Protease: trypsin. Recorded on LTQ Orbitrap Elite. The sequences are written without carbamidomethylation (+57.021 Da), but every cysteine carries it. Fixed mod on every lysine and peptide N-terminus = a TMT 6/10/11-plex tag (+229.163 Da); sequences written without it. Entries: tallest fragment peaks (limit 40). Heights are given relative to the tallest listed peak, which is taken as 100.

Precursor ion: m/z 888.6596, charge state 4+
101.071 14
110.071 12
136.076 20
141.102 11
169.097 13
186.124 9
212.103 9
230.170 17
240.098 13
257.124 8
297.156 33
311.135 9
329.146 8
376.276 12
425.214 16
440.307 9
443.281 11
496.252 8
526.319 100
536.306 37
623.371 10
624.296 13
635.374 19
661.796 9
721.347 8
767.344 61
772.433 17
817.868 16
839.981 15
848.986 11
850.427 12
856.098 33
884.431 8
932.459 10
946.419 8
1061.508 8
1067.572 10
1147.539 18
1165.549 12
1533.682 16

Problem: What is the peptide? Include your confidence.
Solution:
  VNT[+79.9663]PPPSYPAQQAEQTPNTCECHVCK | near certain

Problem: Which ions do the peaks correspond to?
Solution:
101.071 → Imm-Q
110.071 → Imm-H
136.076 → Imm-Y
141.102 → internal PA-CO
169.097 → internal PA
212.103 → internal PN
230.170 → intact tag
257.124 → internal QQ
297.156 → internal PAQ
311.135 → internal QAE-H2O
329.146 → internal QAE
376.276 → y1
425.214 → internal PAQQ
443.281 → b2
496.252 → internal PAQQA
526.319 → b3-H3PO4
536.306 → y2
623.371 → b4-H3PO4
624.296 → b3
635.374 → y3
661.796 → y8++
721.347 → b4
767.344 → y10++
772.433 → y4
817.868 → y11++
932.459 → y5
946.419 → y13++
1061.508 → y6
1067.572 → b8-H3PO4
1147.539 → b8-H2O
1165.549 → b8
1533.682 → y10

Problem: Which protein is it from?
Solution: Family with sequence similarity 193, member A (Fam193a, D3ZIG8), residues 677 to 702.

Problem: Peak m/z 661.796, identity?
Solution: m/z 661.796 corresponds to y8++, i.e. the last 8 residues (TCECHVCK), charge 2+.